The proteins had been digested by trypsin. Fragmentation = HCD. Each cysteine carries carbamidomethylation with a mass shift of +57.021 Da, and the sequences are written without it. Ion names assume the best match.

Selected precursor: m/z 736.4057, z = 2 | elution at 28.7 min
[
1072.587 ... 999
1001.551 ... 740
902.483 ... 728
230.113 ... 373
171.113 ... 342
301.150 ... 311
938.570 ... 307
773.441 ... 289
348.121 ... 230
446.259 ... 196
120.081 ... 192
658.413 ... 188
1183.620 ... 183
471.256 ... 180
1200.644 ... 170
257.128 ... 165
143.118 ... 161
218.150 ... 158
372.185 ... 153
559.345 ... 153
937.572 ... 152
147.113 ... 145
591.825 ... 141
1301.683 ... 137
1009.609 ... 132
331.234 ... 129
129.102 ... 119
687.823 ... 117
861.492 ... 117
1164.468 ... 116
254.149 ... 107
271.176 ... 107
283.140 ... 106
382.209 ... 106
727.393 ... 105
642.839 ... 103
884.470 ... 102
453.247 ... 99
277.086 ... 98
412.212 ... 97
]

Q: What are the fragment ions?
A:
ion	m/z
y1 +K	147.113
y2 +A	218.150
y3 +I	331.234
y4 +N[+0.9840]	446.259
y5 +L	559.345
y6 +V	658.413
y7 +D	773.441
y8 +E	902.483
y9 +V	1001.551
y10 +A	1072.587
y11 +Q	1200.644
y12 +T	1301.683
b2 +VA	171.113
b5 +TQA	471.256
y1-18	129.102
y8-18	884.470
y11-17	1183.620
y11-18(2+)	591.825
y12-17(2+)	642.839
b3-18	254.149
b4-18	382.209
b5-18	453.247
a2	143.118
precursor-18(2+)	727.393
int TQ	230.113
int ATQ-18	283.140
int ATQ	301.150
int ATQA	372.185

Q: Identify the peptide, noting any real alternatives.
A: VATQAVEDVLN[+0.9840]IAK (prob. 99%)

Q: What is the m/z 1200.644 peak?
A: The ion observed at m/z 1200.644 is y11. It represents the last 11 residues (QAVEDVLNIAK), charge 1+.

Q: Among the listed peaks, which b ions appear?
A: b2 and b5.